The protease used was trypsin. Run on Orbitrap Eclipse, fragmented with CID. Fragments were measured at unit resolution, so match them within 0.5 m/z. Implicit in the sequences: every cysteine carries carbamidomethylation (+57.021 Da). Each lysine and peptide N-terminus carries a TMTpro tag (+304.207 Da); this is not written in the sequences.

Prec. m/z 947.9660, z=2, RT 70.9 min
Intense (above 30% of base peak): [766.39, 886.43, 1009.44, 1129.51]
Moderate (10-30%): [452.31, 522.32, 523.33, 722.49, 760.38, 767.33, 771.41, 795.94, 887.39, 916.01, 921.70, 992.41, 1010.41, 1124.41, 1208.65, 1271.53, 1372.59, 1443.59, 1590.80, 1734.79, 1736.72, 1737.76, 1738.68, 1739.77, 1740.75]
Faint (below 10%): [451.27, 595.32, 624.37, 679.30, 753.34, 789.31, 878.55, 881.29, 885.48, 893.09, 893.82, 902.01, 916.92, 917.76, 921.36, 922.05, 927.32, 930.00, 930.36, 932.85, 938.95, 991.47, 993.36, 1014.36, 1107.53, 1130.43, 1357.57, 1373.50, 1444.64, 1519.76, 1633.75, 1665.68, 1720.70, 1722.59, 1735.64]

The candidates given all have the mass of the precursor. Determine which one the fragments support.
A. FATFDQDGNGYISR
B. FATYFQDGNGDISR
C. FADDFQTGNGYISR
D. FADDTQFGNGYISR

FATFDQDGNGYISR, candidate A.

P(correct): 0.99
What each peak is: b1 = 452.31, b2 = 523.33, y5 = 595.32, b3 = 624.37, y13(2+) = 722.49, b4-H2O = 753.34, y7 = 766.39, y7 iso1 = 767.33, b4 = 771.41, y8 = 881.29, b5 = 886.43, b5 iso1 = 887.39, p-H2O(2+) = 938.95, y9-H2O = 991.47, y9-NH3 = 992.41, y9-NH3 iso1 = 993.36, y9 = 1009.44, y9 iso1 = 1010.41, b6 = 1014.36, y10-NH3 = 1107.53, y10 = 1124.41, b7 = 1129.51, b7 iso1 = 1130.43, y11 = 1271.53, b10 = 1357.57, y12 = 1372.59, y12 iso1 = 1373.50, y13 = 1443.59, y13 iso1 = 1444.64, b12 = 1633.75, b13 = 1720.70